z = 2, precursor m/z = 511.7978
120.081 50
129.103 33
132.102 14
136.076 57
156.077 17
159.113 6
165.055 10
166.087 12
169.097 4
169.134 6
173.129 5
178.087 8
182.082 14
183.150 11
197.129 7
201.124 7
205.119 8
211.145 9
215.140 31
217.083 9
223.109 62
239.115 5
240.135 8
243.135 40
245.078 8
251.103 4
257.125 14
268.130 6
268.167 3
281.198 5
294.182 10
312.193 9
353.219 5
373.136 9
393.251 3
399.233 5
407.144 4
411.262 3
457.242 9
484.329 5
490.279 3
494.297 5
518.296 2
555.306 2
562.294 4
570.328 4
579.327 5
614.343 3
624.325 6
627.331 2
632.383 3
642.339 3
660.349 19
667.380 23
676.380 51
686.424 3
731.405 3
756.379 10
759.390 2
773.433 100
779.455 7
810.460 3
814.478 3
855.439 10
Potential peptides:
1. LEIPLTVTH	99%
Precursor error: +0.2 ppm; Taxon: Homo sapiens; Measured neutral mass: 1021.581 Da
Fragment matches: y1 at 156.077 | a2 at 215.140 | y2-H2O at 239.115 | b2 at 243.135 | y2 at 257.125 | y4 at 457.242 | y5 at 570.328 | y6 at 667.380

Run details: The sample was taken from Homo sapiens. Sample details: material: lung tumor tissue; clinical group: non-small cell lung carcinoma; extract: MHC class I immunoprecipitation (W6/32), eluted peptides. The analysis was done without digesting the sample with a protease. For these measurements the instrument was orbitrap.